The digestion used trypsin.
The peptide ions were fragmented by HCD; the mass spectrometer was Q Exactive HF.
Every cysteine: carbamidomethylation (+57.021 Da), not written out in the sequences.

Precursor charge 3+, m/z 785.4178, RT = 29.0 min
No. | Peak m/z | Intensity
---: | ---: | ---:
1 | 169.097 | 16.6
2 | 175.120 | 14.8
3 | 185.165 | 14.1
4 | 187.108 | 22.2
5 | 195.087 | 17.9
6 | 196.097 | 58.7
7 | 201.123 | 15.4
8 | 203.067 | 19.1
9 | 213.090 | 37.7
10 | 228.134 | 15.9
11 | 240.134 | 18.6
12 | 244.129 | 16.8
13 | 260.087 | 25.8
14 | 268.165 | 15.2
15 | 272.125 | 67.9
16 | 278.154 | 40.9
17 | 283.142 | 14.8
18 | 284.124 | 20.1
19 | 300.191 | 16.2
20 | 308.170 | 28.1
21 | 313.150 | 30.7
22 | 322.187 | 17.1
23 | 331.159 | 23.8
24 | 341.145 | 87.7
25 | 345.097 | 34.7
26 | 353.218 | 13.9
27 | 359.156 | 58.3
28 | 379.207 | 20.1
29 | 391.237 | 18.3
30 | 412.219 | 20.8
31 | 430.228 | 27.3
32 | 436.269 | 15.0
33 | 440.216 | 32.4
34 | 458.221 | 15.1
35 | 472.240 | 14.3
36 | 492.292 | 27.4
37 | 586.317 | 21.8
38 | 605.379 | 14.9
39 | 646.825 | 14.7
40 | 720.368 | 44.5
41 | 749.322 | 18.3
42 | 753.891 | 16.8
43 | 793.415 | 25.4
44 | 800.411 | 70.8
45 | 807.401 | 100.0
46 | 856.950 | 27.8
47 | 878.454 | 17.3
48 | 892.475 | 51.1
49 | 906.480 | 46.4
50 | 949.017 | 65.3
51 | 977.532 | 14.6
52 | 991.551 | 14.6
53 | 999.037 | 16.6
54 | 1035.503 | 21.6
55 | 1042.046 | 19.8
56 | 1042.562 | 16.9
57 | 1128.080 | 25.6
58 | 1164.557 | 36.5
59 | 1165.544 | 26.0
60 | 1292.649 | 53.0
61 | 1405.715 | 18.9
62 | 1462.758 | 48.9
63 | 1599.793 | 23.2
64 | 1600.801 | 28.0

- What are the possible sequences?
  * VGDSVIAIHGIKEEVSGGTNLMK (confident, 99%)

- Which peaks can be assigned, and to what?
  169.10 (internal SV-H2O), 187.11 (internal SV), 195.09 (internal HG), 203.07 (internal DS), 228.13 (internal NL), 244.13 (a3), 260.09 (internal GDS), 272.13 (b3), 278.15 (y2), 300.19 (internal SVI), 308.17 (internal IHG), 322.19 (internal AIH), 331.16 (a4), 341.15 (b4-H2O), 359.16 (b4), 379.21 (internal AIHG), 391.24 (y3), 430.23 (a5), 436.27 (internal HGIK), 440.22 (b5-H2O), 458.22 (b5), 646.83 (y12^2), 720.37 (y7), 800.41 (y15^2), 807.40 (y8), 856.95 (y16^2), 892.48 (b9), 906.48 (y9), 949.02 (y18^2), 1035.50 (y10), 1042.05 (y20^2), 1128.08 (y22^2), 1164.56 (y11), 1292.65 (y12), 1405.72 (y13), 1462.76 (y14), 1599.79 (y15), 1600.80 (y15 iso1)

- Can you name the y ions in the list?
  y2, y3, y7, y8, y9, y10, y11, y12, y13, y14, y15, y16, y18, y20 and y22.

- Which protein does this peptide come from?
  Pyruvate kinase (PF3D7_0626800, C6KTA4), residues 484 to 506.

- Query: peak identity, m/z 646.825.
  m/z 646.825 corresponds to y12^2, i.e. the last 12 residues (KEEVSGGTNLMK), charge 2+.

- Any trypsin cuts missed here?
  The count is 1, after K12.